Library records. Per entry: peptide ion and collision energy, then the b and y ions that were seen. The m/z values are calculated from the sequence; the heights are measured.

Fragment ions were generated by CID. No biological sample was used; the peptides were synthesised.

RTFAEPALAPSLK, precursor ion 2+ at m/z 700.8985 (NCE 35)
260.197	40	y2
347.229	30	y3
444.282	519	y4
476.262	20	b4
479.261	60	b9(2+)
515.319	160	y5
527.788	10	b10(2+)
605.304	250	b5
628.403	40	y6
773.394	100	b7
796.493	200	y8
886.478	300	b8
957.515	999	b9
1141.600	90	b11
1244.688	40	y12
1254.684	160	b12

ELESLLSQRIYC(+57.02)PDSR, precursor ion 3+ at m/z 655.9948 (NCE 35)
237.619	20	y4(2+)
243.134	20	b2
262.151	60	y2
317.634	40	y5(2+)
372.177	60	b3
399.166	60	y6(2+)
455.708	10	y7(2+)
459.209	10	b4
474.231	180	y4
528.788	180	b9(2+)
533.759	140	y8(2+)
572.293	70	b5
585.330	170	b10(2+)
597.788	200	y9(2+)
634.261	370	y5
641.304	999	y10(2+)
666.862	30	b11(2+)
685.377	40	b6
697.846	989	y11(2+)
746.877	80	b12(2+)
754.388	220	y12(2+)
772.409	40	b7
795.403	20	b13(2+)
797.325	390	y6
797.904	450	y13(2+)
852.917	50	b14(2+)
862.425	160	y14(2+)
896.433	30	b15(2+)
900.467	30	b8
910.409	80	y7
918.967	20	y15(2+)
1056.568	20	b9
1066.510	20	y8
1169.652	20	b10

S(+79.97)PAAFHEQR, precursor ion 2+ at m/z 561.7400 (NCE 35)
175.119	20	y1
265.058	20	b2
285.143	30	y4(2+)
303.178	180	y2
336.096	50	b3
358.677	30	y5(2+)
394.196	150	y6(2+)
407.133	30	b4
429.714	689	y7(2+)
432.220	60	y3
478.241	999	y8(2+)
554.201	10	b5
569.279	100	y4
691.260	20	b6
716.347	170	y5
787.385	350	y6
820.303	50	b7
858.422	20	y7
948.361	10	b8

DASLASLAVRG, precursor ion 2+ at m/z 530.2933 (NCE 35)
187.071	30	b2
232.140	140	y2
274.103	40	b3
301.685	10	y6(2+)
331.209	210	y3
387.187	70	b4
393.745	20	y8(2+)
402.246	280	y4
437.261	70	y9(2+)
458.225	220	b5
472.780	140	y10(2+)
492.777	999	b10(2+)
515.330	210	y5
545.257	50	b6
602.362	350	y6
658.341	120	b7
673.399	340	y7
729.378	170	b8
786.483	60	y8
828.446	130	b9
873.515	70	y9